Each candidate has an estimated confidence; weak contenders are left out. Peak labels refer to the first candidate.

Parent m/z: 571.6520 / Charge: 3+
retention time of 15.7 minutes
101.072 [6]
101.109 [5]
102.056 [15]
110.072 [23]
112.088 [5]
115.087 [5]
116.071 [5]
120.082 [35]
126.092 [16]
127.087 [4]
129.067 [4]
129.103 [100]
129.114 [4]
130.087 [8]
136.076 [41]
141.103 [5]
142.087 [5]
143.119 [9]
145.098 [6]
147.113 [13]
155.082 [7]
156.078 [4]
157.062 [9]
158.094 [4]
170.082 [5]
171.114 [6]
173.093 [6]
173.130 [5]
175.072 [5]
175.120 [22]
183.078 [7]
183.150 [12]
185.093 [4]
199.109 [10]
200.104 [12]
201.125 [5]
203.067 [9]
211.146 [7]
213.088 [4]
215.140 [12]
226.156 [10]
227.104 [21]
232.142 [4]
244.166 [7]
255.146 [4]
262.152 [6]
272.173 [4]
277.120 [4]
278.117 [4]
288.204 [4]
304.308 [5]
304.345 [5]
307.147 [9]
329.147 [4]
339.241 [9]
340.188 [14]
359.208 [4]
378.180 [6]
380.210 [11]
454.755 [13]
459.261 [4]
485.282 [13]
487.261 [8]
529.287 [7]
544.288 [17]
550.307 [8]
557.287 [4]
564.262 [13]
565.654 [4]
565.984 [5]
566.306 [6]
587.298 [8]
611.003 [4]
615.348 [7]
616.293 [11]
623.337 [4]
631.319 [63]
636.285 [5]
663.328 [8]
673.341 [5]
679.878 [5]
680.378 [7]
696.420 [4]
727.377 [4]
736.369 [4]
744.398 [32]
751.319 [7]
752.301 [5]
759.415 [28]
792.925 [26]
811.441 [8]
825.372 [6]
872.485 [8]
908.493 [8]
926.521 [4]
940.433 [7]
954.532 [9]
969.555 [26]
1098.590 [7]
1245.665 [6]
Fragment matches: y1 at 175.12 | y2 at 272.17 | y3 at 359.21 | y4 at 487.26 | y5 at 544.29 | y6 at 631.32 | y7 at 759.42 | y7²⁺ at 380.21 | y9 at 969.56 | y9²⁺ at 485.28 | y10 at 1098.59 | y11 at 1245.67 | y11²⁺ at 623.34 | y12²⁺ at 679.88 | y14²⁺ at 792.93 | b2 at 226.16 | b5 at 615.35 | b6 at 744.40 | b8 at 954.53 | y1-NH3 at 158.09 | y2-NH3 at 255.15 | b6-NH3 at 727.38 | a1 at 101.11 | p-H2O³⁺ at 565.65 | p-NH3³⁺ at 565.98 | int. PLK at 339.24 | int. PEL at 340.19 | int. PELFE at 616.29 | imm Q at 101.07 | imm E at 102.06 | imm R-NH3 at 112.09 | imm F at 120.08 | imm R at 129.11 | y12²⁺+i at 680.38
Best candidate: KPELFEPLKSGQSPR
Conf.: almost certain
Chemical formula: C77H125N21O23 | Error: +4.9 ppm | Matched intensity: 42% | Bond coverage: 13 of 14 | Neutral mass: 1711.934 Da | Order not shown by the fragments: P7-L8

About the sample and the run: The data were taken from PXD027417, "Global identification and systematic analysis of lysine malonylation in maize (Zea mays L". The sample was sourced from Zea mays. Sample details: strain: Qingnong-11; material: young leaves; time: four-leaf stage; setting: greenhouse, 25 °C; extract: anti-malonyllysine antibody enrichment of tryptic peptides. Digestion of the proteins employed trypsin. Spectra were recorded on Q Exactive Plus using HCD fragmentation.